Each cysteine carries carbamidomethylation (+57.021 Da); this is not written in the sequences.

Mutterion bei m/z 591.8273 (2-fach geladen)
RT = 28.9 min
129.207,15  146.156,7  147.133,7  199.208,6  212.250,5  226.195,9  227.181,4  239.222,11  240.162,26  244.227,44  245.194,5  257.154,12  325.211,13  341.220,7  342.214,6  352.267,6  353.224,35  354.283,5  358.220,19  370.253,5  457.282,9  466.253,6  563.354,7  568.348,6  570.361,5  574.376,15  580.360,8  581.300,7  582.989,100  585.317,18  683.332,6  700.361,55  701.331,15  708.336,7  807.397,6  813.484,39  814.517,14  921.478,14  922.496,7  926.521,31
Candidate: QQLLDQVNPK
Assignment confidence: 90%
Other candidates: nothing close
Modified residues: none; Calculated monoisotopic mass: 1181.6404 Da; Error: -0.3 ppm; Explained intensity: 21%; Bond coverage: 3 of 9; Precursor neutral mass: 1181.640 Da; Order not shown by the fragments: D5-Q6, V7-K10
What each peak is:
ion	m/z
a3	342.214
y4	457.282
b5-NH3	581.300
y6-NH3	683.332
y6	700.361
b8-H2O	921.478
y8	926.521

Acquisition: Recorded for this sample: run type: standard. Precursors were fragmented using HCD. The peptides are synthetic standards.